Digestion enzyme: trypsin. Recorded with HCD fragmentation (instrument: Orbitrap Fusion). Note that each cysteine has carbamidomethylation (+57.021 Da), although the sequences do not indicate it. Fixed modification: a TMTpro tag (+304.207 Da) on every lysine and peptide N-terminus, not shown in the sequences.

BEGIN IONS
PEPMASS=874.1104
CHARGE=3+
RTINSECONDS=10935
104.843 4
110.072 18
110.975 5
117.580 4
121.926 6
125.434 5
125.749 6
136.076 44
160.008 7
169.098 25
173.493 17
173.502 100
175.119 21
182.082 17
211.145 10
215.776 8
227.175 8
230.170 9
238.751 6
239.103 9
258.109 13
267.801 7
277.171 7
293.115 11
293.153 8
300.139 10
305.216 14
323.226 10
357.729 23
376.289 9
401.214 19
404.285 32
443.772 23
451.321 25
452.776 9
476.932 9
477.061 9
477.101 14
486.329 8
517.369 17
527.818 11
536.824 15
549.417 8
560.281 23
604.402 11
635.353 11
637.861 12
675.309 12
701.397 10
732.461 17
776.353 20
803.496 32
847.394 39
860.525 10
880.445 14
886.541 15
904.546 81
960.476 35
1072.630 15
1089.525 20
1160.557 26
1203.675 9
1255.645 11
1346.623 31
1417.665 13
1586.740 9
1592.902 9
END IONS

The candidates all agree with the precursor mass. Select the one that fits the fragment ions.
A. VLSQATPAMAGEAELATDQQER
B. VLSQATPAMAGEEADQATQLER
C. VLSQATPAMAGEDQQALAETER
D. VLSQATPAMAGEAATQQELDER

Select A (VLSQATPAMAGEAELATDQQER). The b and y ions that match come to 18 for A, 13 for B, 12 for C and 13 for D.

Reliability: confident
Ion assignments:
| m/z | ion |
|---|---|
| 904.55 | b6 |
| 847.39 | y7 |
| 960.48 | y8 |
| 404.29 | b1 |
| 803.50 | b5 |
| 1346.62 | y12 |
| 1160.56 | y10 |
| 169.10 | internal PA |
| 560.28 | y4 |
| 175.12 | y1 |
| 776.35 | y6 |
| 1089.53 | y9 |
| 732.46 | b4 |
| 517.37 | b2 |
| 886.54 | b6-H2O |
| 1072.63 | b8 |
| 305.22 | tag ion |
| 258.11 | internal QE |
| 1417.67 | y13 |
| 675.31 | y5 |
| 604.40 | b3 |
| 300.14 | internal PAM |
| 376.29 | a1 |
| 1203.68 | b9 |